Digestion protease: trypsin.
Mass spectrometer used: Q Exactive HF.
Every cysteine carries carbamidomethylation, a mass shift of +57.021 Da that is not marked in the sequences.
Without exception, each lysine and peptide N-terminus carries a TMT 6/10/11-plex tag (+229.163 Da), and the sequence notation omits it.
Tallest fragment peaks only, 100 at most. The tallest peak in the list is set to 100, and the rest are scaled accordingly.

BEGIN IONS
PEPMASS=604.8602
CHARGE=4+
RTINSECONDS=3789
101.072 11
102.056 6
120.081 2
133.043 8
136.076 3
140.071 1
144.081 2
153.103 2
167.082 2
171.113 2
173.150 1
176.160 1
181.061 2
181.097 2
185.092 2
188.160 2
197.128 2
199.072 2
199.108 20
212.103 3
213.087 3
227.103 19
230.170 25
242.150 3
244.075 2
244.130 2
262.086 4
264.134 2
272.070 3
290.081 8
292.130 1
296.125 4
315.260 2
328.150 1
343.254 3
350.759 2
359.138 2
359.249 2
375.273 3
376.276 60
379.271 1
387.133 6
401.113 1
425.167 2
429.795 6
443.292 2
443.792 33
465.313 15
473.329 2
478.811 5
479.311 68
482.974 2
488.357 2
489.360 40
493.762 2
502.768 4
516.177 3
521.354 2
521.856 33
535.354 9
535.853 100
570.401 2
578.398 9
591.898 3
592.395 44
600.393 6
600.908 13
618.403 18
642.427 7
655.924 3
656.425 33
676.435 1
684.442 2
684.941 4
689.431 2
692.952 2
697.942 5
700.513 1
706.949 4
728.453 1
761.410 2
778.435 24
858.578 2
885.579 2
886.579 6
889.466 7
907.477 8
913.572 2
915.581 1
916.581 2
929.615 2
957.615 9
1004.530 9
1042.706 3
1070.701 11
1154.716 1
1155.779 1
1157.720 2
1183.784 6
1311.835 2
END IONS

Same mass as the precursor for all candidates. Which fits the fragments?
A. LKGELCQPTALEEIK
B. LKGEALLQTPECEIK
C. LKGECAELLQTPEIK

Candidate B. Tally of matched b and y ions: 9 for A, 22 for B and 9 for C.

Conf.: confident
Annotation: 101.072 Imm-Q | 102.056 Imm-E | 133.043 Imm-C(cam) | 171.113 int(TP-CO) | 181.097 int(TP-H2O) | 199.108 int(TP) | 227.103 int(PE) | 230.170 whole tag | 242.150 int(LQ) | 262.086 int(EC-CO) | 272.070 int(EC-H2O) | 290.081 int(EC) | 315.260 a1 | 328.150 int(TPE) | 343.254 b1 | 350.759 b2++ | 359.249 y1-NH3 | 376.276 y1 | 379.271 b3++ | 387.133 int(PEC) | 443.792 b4++ | 479.311 b5++ | 489.360 y2 | 493.762 y6-H2O++ | 502.768 y6++ | 516.177 int(PECE) | 535.853 b6++ | 592.395 b7++ | 600.393 y3-H2O | 618.403 y3 | 656.425 b8++ | 697.942 b9-H2O++ | 700.513 b2 | 706.949 b9++ | 761.410 y4-NH3 | 778.435 y4 | 858.578 a4 | 886.579 b4 | 889.466 y5-H2O | 907.477 y5 | 929.615 a5 | 957.615 b5 | 1004.530 y6 | 1042.706 a6 | 1070.701 b6 | 1183.784 b7 | 1311.835 b8